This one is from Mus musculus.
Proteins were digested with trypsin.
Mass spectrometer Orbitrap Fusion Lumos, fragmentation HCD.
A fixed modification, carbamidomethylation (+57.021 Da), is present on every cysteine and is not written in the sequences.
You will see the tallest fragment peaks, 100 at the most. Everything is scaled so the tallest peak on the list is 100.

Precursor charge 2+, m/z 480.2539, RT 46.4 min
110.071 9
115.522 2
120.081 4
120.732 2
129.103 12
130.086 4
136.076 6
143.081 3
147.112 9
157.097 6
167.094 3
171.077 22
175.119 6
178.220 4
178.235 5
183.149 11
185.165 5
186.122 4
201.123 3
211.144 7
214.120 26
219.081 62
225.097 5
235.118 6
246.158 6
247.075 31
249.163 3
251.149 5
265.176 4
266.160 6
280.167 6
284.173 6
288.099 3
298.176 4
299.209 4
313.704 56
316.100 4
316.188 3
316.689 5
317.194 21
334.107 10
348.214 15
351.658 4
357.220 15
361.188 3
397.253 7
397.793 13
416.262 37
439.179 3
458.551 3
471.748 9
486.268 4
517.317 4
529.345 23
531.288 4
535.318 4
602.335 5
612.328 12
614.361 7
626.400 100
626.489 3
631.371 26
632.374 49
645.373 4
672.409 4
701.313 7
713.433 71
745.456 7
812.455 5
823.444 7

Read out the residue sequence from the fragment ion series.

Given a precursor m/z of 480.2539 and a charge of 2+, the neutral mass equals 958.493 Da.

Reading the y ions from the C-terminus, with water plus a proton (19.018) as the start:
y1 175.119: +156.101 = R
y2 246.158: +71.039 = A
y3 317.194: +71.036 = A
y4 416.262: +99.068 = V
y5 529.345: +113.083 = L/I
y6 626.400: +97.055 = P
y7 713.433: +87.033 = S
What remains between the final y ion and the whole peptide (MH+)? 246.07 = a gap that fits D + M (order open)

b series, N-terminal residue first, counted from a proton (1.007):
b2 247.075: +246.068 = a gap that fits D + M (order open)
b3 334.107: +87.032 = S

Combined: [246.068]SPLVAAR. These steps give only the mass of each gap. Mass does not tell L from I, so L stands for either.

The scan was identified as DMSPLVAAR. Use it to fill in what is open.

246.068: DM, 246.067 by calculation
The peptide's calculated mass is 958.491 Da.

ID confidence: 99%
Peaks accounted for:
175.119 → y1
246.158 → y2
317.194 → y3
416.262 → y4
529.345 → y5
265.176 → y5++
626.400 → y6
313.704 → y6++
713.433 → y7
357.220 → y7++
247.075 → b2
334.107 → b3
348.214 → y7-H2O++
316.100 → b3-H2O
219.081 → a2
143.081 → int(AA)
183.149 → int(PL-CO)
211.144 → int(PL)
280.167 → int(SPL-H2O)
298.176 → int(SPL)